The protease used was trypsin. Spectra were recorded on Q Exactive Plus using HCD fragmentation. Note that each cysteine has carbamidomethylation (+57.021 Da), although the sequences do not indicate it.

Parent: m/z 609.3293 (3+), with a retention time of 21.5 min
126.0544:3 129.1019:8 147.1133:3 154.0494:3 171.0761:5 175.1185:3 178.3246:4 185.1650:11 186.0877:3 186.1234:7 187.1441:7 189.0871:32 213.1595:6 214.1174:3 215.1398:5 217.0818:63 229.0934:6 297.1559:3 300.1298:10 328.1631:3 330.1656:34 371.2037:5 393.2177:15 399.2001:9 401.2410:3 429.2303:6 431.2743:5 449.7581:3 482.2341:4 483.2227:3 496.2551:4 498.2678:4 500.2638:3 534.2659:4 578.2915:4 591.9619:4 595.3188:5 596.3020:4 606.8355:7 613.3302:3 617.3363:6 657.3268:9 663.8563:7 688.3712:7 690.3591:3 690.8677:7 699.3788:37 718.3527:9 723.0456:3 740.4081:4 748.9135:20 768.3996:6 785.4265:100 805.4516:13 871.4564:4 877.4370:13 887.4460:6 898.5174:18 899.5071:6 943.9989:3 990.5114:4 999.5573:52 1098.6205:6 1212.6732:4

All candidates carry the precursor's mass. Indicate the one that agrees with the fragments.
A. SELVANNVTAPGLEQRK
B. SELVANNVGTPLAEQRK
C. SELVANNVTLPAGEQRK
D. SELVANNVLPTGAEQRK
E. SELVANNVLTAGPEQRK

Answer: C

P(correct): 0.99
Peaks accounted for: 785.4265 y7, 217.0818 b2, 999.5573 y9, 699.3788 y13++, 330.1656 b3, 189.0871 a2, 748.9135 y14++, 898.5174 y8, 393.2177 y7++, 805.4516 y15++, 185.1650 int LV-CO, 300.1298 int ANN, 399.2001 int VANN, 129.1019 y1-H2O, 187.1441 int TL-CO, 690.8677 y13-NH3++, 663.8563 y12++, 688.3712 y6, 186.1234 int NV-CO, 606.8355 y11++, 213.1595 int LV, 229.0934 int NN, 429.2303 b4, 617.3363 y5, 768.3996 y7-NH3, 1098.6205 y10, 431.2743 y3, 215.1398 int TL, 1212.6732 y11, 596.3020 b6-H2O, 740.4081 y14-NH3++, 449.7581 y8++, 214.1174 int NV, 328.1631 int NNV, 147.1133 y1, 186.0877 int AN, 401.2410 a4, 483.2227 int PAGEQ, 500.2638 b5